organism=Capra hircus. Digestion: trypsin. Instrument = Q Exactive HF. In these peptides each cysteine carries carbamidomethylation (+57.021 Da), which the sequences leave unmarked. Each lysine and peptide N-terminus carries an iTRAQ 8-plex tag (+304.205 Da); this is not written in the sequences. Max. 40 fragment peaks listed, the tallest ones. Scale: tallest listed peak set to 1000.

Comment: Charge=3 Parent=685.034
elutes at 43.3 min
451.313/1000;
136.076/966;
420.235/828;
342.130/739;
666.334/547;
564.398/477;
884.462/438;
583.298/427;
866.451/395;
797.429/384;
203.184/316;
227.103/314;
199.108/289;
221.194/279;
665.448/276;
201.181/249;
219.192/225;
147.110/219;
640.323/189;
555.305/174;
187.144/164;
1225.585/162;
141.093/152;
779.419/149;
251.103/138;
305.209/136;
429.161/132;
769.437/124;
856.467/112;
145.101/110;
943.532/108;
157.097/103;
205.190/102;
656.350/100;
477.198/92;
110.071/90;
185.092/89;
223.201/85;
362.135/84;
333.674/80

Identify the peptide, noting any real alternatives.
- DYTLSPEDYTLK (secure, 99%)

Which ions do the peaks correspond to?
* 451.313 = y1
* 136.076 = Imm-Y
* 420.235 = b1
* 342.130 = internal-PED
* 666.334 = b3-18
* 564.398 = y2
* 884.462 = b5
* 583.298 = b2
* 866.451 = b5-18
* 797.429 = b4
* 227.103 = internal-PE
* 199.108 = internal-PE-28
* 665.448 = y3
* 555.305 = a2
* 1225.585 = b8
* 779.419 = b4-18
* 305.209 = tag ion
* 429.161 = internal-SPED
* 769.437 = a4
* 856.467 = a5
* 943.532 = y5
* 157.097 = internal-SP-28
* 656.350 = a3
* 185.092 = internal-SP

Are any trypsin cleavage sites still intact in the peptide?
Zero.

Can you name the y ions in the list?
y1, y2, y3 and y5.

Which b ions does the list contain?
b1, b2, b4, b5 and b8.